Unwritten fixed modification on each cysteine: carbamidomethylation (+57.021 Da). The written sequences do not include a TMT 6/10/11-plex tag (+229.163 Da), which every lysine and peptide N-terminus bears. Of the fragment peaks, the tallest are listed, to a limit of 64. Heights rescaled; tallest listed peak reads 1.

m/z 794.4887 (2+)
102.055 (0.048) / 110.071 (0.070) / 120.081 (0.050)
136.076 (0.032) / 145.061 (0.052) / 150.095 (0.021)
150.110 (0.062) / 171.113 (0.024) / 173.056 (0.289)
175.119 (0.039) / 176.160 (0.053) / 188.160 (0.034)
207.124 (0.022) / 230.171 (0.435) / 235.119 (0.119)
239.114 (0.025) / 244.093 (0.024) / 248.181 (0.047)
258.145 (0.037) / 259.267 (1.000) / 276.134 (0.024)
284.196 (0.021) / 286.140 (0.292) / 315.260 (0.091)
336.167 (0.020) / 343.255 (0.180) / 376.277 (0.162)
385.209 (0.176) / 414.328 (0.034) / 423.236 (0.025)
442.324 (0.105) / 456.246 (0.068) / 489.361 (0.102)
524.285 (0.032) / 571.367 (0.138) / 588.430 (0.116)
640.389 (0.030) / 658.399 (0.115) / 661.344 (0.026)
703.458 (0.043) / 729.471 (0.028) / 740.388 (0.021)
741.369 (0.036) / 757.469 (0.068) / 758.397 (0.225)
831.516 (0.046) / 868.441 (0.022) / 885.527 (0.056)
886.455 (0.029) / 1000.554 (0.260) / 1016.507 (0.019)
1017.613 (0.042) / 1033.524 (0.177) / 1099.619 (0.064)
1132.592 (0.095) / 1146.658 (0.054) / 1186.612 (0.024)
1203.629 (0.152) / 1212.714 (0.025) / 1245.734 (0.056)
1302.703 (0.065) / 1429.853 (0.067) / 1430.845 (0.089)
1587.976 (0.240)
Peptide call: LVESVQDVLK (prob. 99%)
Modified residues: only the fixed ones | Monoisotopic mass: 1586.9649 Da | Error: -1.3 ppm | Intensity explained: 42% | Bonds covered: 9 of 9 | Taxon: Bacillus subtilis | Neutral mass: 1586.963 Da | Stretches of unproven order: none
Fragment matches: 230.171 tag ion; 1000.554 b7; 1587.976 precursor; 343.255 b1; 376.277 y1; 571.367 b3; 588.430 y3; 658.399 b4; 442.324 b2; 489.361 y2; 315.260 a1; 456.246 int(QDVL); 757.469 b5; 1099.619 b8; 885.527 b6; 1245.734 y9; 1146.658 y8; 102.055 E immonium; 831.516 y5; 703.458 y4; 1017.613 y7; 414.328 a2; 640.389 b4-H2O; 729.471 a5; 1212.714 b9

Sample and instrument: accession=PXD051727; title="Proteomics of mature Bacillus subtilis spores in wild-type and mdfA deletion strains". This one is from Bacillus subtilis PY79. The sample: strain: PY79; material: mature spores; extract: high pH reversed-phase peptide fraction; fraction: 4. Proteolysis was carried out with trypsin. For these measurements the instrument was Orbitrap Fusion.